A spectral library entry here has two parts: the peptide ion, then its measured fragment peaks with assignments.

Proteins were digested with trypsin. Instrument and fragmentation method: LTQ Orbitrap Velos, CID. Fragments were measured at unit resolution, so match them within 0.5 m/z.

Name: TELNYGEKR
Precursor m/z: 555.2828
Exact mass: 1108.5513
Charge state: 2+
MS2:
175.16,0.04[y1] 203.08,0.07
228.21,0.02 231.14,0.18[b2]
290.18,0.04 303.28,0.27[y2]
304.23,0.02 326.37,0.03
331.24,0.02 344.30,0.03[b3]
375.42,0.03 383.51,0.05
405.28,0.03 422.51,0.02
423.47,0.05 431.92,0.06
440.42,1.00[y7 2+] 441.32,0.07
443.89,0.02 449.12,0.02
454.12,0.05 454.87,0.27
455.77,0.02 457.04,0.03
458.32,0.05[b4] 459.33,0.03
473.88,0.04 475.11,0.02
483.20,0.04 488.71,0.03
489.36,0.23[y4] 490.35,0.08[y4 13C]
494.31,0.04 495.62,0.03
496.32,0.02 497.35,0.04
501.46,0.02 504.75,0.10[y8 2+]
505.46,0.16 506.30,0.04
510.28,0.06 511.05,0.07
513.46,0.02 515.32,0.05
517.35,0.02 518.51,0.04
519.61,0.03 520.37,0.04
522.79,0.08 523.68,0.06
524.53,0.04 525.56,0.03
527.42,0.04 528.71,0.12
529.41,0.03 531.99,0.04
533.54,0.21 537.05,0.30
538.06,0.26 539.31,0.02
540.08,0.02 542.35,0.03
543.29,0.06 544.07,0.02
546.00,0.60[p-H2O 2+] 546.88,0.37
576.45,0.02 604.33,0.05[b5-NH3]
621.43,0.06[b5] 632.55,0.03
633.41,0.04 634.44,0.02
652.47,0.29[y5] 653.47,0.09[y5 13C]
687.45,0.02 703.54,0.02
705.58,0.03 714.83,0.03
749.47,0.06[y6-NH3] 750.39,0.04[y6-NH3 13C]
761.51,0.05 762.47,0.02
766.49,0.38[y6] 767.57,0.16[y6 13C]
772.39,0.05 779.11,0.02
789.60,0.04 790.44,0.11[b7-NH3]
791.52,0.03[b7-NH3 13C] 807.45,0.08[b7]
808.47,0.03[b7 13C] 818.57,0.03
819.52,0.03 862.57,0.06[y7-NH3]
863.55,0.03[y7-NH3 13C] 879.61,0.34[y7]
880.64,0.13[y7 13C] 908.64,0.07
909.52,0.02 910.51,0.03
Reliability: 99%

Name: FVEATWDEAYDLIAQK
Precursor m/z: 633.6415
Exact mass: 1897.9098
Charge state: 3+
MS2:
247.16,0.05[b2] 258.04,0.04
275.23,0.04[y2] 346.23,0.42[y3]
347.26,0.07 417.37,0.04
425.85,0.20[y7 2+] 431.15,0.08
447.25,0.07[b4] 452.55,0.04
459.34,0.33[y4] 460.42,0.07[y4 13C]
461.32,0.08[y8 2+] 463.15,0.03
489.54,0.11[b8 2+] 499.32,0.04
502.13,0.07 520.36,0.05
525.44,0.23[b9 2+] 530.38,0.04[b5-H2O]
545.29,0.05 548.27,0.17[b5]
563.30,0.03 572.37,0.24[y5]
573.33,0.08[y5 13C] 574.25,0.06
575.34,0.04 576.44,0.04
583.24,0.06 589.37,0.06
592.53,0.07 594.35,0.06
597.84,0.07 601.61,0.06
603.46,0.04 605.50,0.06
606.70,0.10[b10 2+] 607.48,0.05
612.60,0.06 613.69,0.05
615.44,0.24 616.36,0.23
617.41,0.03 619.22,0.06
622.17,0.07 624.44,0.10
625.39,0.04 664.27,0.09[b11 2+]
665.04,0.04 670.51,0.06
676.65,0.05 687.44,0.55[y6]
688.46,0.16[y6 13C] 705.15,0.04
707.20,0.07 712.49,0.04
716.40,0.07[b6-H2O] 717.34,0.05
720.99,0.47[b12 2+] 721.93,0.07
723.67,0.04 727.27,0.05
733.45,0.07 734.37,0.11[b6]
735.41,0.04[b6 13C] 739.44,0.04
751.72,0.06 762.66,0.05
768.50,0.05 777.59,1.00[b13 2+]
778.47,0.14 780.27,0.09
784.56,0.05 803.31,0.03
807.87,0.05 812.98,0.35[b14 2+]
813.98,0.07 818.16,0.10[y14-H2O 2+]
826.88,0.23[y14 2+] 827.62,0.31
833.52,0.10[y7-NH3] 849.56,0.08
850.54,0.53[y7] 851.61,0.17[y7 13C]
876.88,0.05 921.51,0.12[y8]
922.63,0.06[y8 13C] 960.53,0.06
961.54,0.03 978.47,0.25[b8]
979.53,0.16[b8 13C] 1031.60,0.10
1032.58,0.08 1049.43,0.37[b9]
1050.50,0.30 1327.58,0.15[b11]
1328.60,0.11[b11 13C] 1440.66,0.15[b12]
1441.79,0.08[b12 13C] 1442.69,0.04
Reliability: 99%

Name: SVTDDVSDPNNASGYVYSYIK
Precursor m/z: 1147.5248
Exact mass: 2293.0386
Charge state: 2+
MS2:
371.23,0.04 385.29,0.04[b4-H2O]
401.09,0.04 403.33,0.04[b4]
411.10,0.12 423.19,0.04[y3]
424.34,0.05 483.23,0.11
500.17,0.16[b5-H2O] 540.88,0.11
571.27,0.04 580.24,0.09
581.35,0.07 586.28,0.04
594.36,0.05 599.18,0.07[b6-H2O]
615.09,0.09 617.36,0.16[b6]
620.12,0.09 673.22,0.05[y5]
694.30,0.04 734.63,0.05
738.44,0.15[y13 2+] 747.33,0.06
754.63,0.14 757.61,0.04
772.54,0.12[y6] 773.60,0.08
782.81,0.11 796.26,0.17[y14 2+]
801.24,0.08[b8-H2O] 802.83,0.10
819.12,0.13[b8] 827.28,0.04
853.36,0.05 896.46,0.13
935.51,0.06[y7] 943.70,0.05
954.16,0.06 956.05,0.07
958.67,0.06 992.55,0.20[y8]
993.60,0.09[y8 13C] 995.44,0.12
1001.09,0.09 1061.70,0.08
1062.56,0.11[y9-NH3] 1073.53,0.04
1079.40,0.29[y9] 1081.75,0.07
1115.13,0.04 1116.88,0.16
1120.82,0.14 1123.47,0.07
1130.03,0.25 1131.06,0.06
1132.47,0.08 1134.66,0.04
1151.73,0.07 1197.50,0.06[b12-H2O]
1215.65,0.20[b12] 1216.73,0.10[b12 13C]
1264.42,0.14[y11] 1299.49,0.04
1302.49,0.05[b13] 1321.64,0.10
1359.02,0.05 1378.65,0.09[y12]
1387.91,0.04 1390.65,0.06
1411.21,0.13 1435.63,0.07
1439.05,0.06 1441.68,0.06
1445.60,0.08 1459.13,0.18
1466.73,0.04 1475.75,0.84[y13]
1476.71,1.00 1477.66,0.13
1503.92,0.07 1505.78,0.06
1520.66,0.05 1522.66,0.07[b15]
1572.60,0.13 1587.98,0.11
1590.73,0.23[y14] 1591.88,0.25[y14 13C]
1621.81,0.12[b16] 1660.82,0.04[y15-NH3]
1661.58,0.11 1677.72,0.31[y15]
1678.78,0.29[y15 13C] 1739.83,0.08
1759.73,0.04[y16-NH3] 1760.85,0.05[y16-NH3 13C]
1769.10,0.06 1784.88,0.08[b17]
1785.83,0.04[b17 13C] 1819.07,0.04
Reliability: 99%

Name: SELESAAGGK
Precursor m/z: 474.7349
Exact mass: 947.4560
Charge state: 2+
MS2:
153.92,0.03 171.05,0.03
173.17,0.01 175.06,0.01
189.02,0.11[a2] 198.95,0.01
201.07,0.02 217.00,0.31[b2]
218.07,0.02 243.12,0.02[y3-H2O]
261.10,0.04[y3] 284.96,0.02
288.26,0.01 330.10,0.13[b3]
331.14,0.01 332.18,0.03[y4]
343.15,0.01 357.94,0.01
366.77,0.14[y8 2+] 374.57,0.01
375.39,0.01 396.50,0.01
400.27,0.01 403.26,0.05[y5]
404.20,0.01[y5 13C] 413.38,0.01
415.05,0.01 422.26,0.02
429.29,0.01 430.20,0.02
431.18,0.03 439.14,0.01
440.40,0.01 441.25,0.02
442.38,0.02 443.41,0.01
447.05,0.02 448.45,0.01
452.36,0.01 453.41,0.01
456.16,0.08 457.04,0.13
458.05,0.03 459.21,0.14[b4]
460.24,0.02[b4 13C] 463.18,0.01
464.88,0.06 465.85,0.33[p-H2O 2+]
490.26,0.25[y6] 491.28,0.04[y6 13C]
546.29,0.02[b5] 549.28,0.01
595.51,0.01 599.31,0.01
603.44,0.02 606.29,0.01
617.18,0.02[b6] 618.40,0.01
619.35,0.39[y7] 620.37,0.08[y7 13C]
670.33,0.02 677.37,0.01
688.43,0.02[b7] 689.43,0.01
714.46,0.01 732.44,1.00[y8]
733.42,0.24[y8 13C] 748.40,0.05
749.44,0.02 762.45,0.01
Reliability: 99%

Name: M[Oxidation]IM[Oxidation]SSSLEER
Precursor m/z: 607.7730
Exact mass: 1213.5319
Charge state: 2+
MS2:
233.10,0.13[a2] 261.14,0.10[b2]
288.36,0.03 304.25,0.07[y2]
327.14,0.03 331.34,0.04
344.29,0.06 359.17,0.07
407.21,0.03 408.21,0.18[b3]
409.26,0.03[b3 13C] 426.33,0.03
431.37,0.04 433.33,0.12[y3]
437.02,0.05 457.66,0.04
458.33,0.07 459.45,0.08
469.05,0.10[y8-H2O 2+] 477.96,0.08
492.22,0.04 495.22,0.05[b4]
496.19,0.05 500.61,0.04
508.25,0.05 512.31,0.04
514.69,0.03 524.48,0.04
529.38,0.07[y4-NH3] 534.21,0.06
535.34,0.12 539.38,0.07
542.29,0.05 544.27,0.24
545.02,0.08 546.33,0.18[y4]
547.55,0.06 549.07,0.05
553.57,0.03 554.62,0.06
557.69,0.06 558.35,0.04
562.59,0.08 563.44,0.10
564.21,0.08 565.40,0.11
566.53,0.17 567.31,0.06
569.41,0.04 570.53,0.07
571.67,0.08 572.50,0.08
573.40,0.04 575.14,0.52
575.96,1.00 576.89,0.03
578.13,0.08 580.20,0.07
581.02,0.08 582.38,0.08[b5]
585.28,0.08 587.28,0.10
589.19,0.24 590.06,0.55
591.01,0.17 593.28,0.03
596.02,0.06 598.61,0.67[p-H2O 2+]
599.43,0.31 633.41,0.22[y5]
634.43,0.04[y5 13C] 641.54,0.04
720.49,0.19[y6] 746.56,0.03
755.54,0.05 756.54,0.06
771.56,0.04 782.70,0.05
783.46,0.03 789.48,0.05[y7-H2O]
807.51,0.50[y7] 808.51,0.16[y7 13C]
842.66,0.03 855.56,0.05
856.60,0.04 871.61,0.04
882.61,0.05 890.40,0.06
911.54,0.03[b8] 912.83,0.03
936.38,0.06 954.55,0.72[y8]
955.53,0.24[y8 13C] 969.65,0.05
970.75,0.05 1040.49,0.05[b9]
1067.77,0.04 1077.73,0.03
1084.74,0.06 1085.72,0.07
Reliability: 99%